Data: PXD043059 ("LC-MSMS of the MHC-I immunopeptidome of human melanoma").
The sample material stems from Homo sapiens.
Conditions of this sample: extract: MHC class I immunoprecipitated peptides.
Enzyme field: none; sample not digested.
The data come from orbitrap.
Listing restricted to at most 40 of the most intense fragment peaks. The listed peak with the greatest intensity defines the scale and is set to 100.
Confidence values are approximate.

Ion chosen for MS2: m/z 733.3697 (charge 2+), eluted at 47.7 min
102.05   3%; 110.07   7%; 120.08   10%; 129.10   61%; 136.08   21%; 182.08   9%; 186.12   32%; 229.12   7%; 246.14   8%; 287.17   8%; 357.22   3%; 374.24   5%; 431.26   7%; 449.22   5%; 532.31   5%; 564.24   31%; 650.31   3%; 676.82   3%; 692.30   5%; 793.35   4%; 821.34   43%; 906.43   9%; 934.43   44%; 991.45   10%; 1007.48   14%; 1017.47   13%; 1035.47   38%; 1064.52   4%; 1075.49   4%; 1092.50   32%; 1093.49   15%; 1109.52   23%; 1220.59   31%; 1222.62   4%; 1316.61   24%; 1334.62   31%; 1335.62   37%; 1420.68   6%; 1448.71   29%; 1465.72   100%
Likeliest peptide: RYEDQELTGKNL - 0.99
Precursor error: +2.7 ppm | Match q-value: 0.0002 | Organism: Homo sapiens | Precursor neutral mass: 1464.725 Da
Fragment ions: 102.05 is immonium E | 136.08 is immonium Y | 186.12 is int GK | 229.12 is y2-NH3 | 246.14 is y2 | 287.17 is int TGK | 357.22 is y3-NH3 | 374.24 is y3 | 431.26 is y4 | 449.22 is b3 | 532.31 is y5 | 564.24 is b4 | 692.30 is b5 | 821.34 is b6 | 906.43 is a7 | 934.43 is b7 | 1007.48 is a8 | 1017.47 is b8-H2O | 1035.47 is b8 | 1075.49 is b9-NH3 | 1092.50 is b9 | 1220.59 is b10 | 1316.61 is b11-H2O | 1334.62 is b11 | 1335.62 is b11 iso1 | 1465.72 is precursor